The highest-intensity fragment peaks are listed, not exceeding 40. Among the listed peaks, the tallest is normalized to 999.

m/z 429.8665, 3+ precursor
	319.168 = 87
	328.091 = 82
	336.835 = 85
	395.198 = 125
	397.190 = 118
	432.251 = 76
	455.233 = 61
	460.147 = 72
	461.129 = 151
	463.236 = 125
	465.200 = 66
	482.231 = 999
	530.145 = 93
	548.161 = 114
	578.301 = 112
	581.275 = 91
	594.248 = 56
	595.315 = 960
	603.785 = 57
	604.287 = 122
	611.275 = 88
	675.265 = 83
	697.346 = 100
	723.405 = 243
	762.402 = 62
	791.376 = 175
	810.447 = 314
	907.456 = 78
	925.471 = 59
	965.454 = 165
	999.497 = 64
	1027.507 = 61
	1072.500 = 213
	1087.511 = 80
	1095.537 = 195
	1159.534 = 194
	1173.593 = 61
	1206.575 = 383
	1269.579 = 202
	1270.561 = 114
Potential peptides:
1. QSM[Oxidation]DSKLSGRY 99%
Modified residues: oxidation on M3; Chemical formula: C52H86N16O20S; Error: -11.5 ppm; Intensity explained: 61%; Bonds covered: 8 of 10; From protein: Small acidic protein (SMAP, O00193); Position in protein: 86-96; Protein's organism: Homo sapiens; Measured neutral mass: 1286.578 Da; Order not shown by the fragments: G9-Y11
Matched peaks:
395.198: y3
460.147: b4-H2O
461.129: b4-NH3
463.236: y8^2
465.200: y4-NH3
482.231: y4
548.161: b5-NH3
595.315: y5
675.265: b6-H2O
723.405: y6
810.447: y7
907.456: y8-H2O
925.471: y8
1072.500: y9
1095.537: y10-CH4SO
1159.534: y10

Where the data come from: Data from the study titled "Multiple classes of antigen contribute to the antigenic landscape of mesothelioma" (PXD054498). Organism of origin: Homo sapiens. Conditions of this sample: material: pleural effusion cells; clinical group: epithelioid malignant pleural mesothelioma; extract: HLA class I peptides (W6/32 immunoprecipitation). No protease step here; the peptides were measured undigested. Spectra were acquired on Bruker Daltonics timsTOF series.